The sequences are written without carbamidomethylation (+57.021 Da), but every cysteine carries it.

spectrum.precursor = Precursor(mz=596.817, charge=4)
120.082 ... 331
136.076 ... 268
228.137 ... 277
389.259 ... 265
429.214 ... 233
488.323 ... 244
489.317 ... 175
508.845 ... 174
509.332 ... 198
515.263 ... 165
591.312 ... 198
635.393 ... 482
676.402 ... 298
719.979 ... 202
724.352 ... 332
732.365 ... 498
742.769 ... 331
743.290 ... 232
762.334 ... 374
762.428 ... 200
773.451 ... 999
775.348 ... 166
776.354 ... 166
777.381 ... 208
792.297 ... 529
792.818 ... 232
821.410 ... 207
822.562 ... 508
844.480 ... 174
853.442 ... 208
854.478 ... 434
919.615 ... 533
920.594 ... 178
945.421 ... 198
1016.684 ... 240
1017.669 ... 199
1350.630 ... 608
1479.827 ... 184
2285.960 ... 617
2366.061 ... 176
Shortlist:
1. WTNLFNEGYENPPPVILRPK (strong, 90%)
PTMs: none | Chemical formula: C112H166N28O30 | Calculated mass: 2383.2325 Da | Share of listed intensity explained: 23% | Organism: Fasciola hepatica | Measured neutral mass: 2383.239 Da | Stretches of unproven order: W1-L4, F5-E7, G8-N11, P14-K20
Fragment ions: 822.562 y7 | 919.615 y8 | 1016.684 y9 | 508.845 y9^2+ | 1479.827 y13 | 515.263 b4 | 853.442 y15-NH3^2+ | 945.421 b8-NH3 | 120.082 imm. F | 136.076 imm. Y

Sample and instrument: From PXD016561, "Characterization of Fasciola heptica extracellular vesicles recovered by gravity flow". Species: Fasciola hepatica. The sample: material: extracellular vesicles from excretory-secretory products; time: adult stage, 5 h culture; extract: gravity flow dialysis isolation. For digestion, trypsin was used.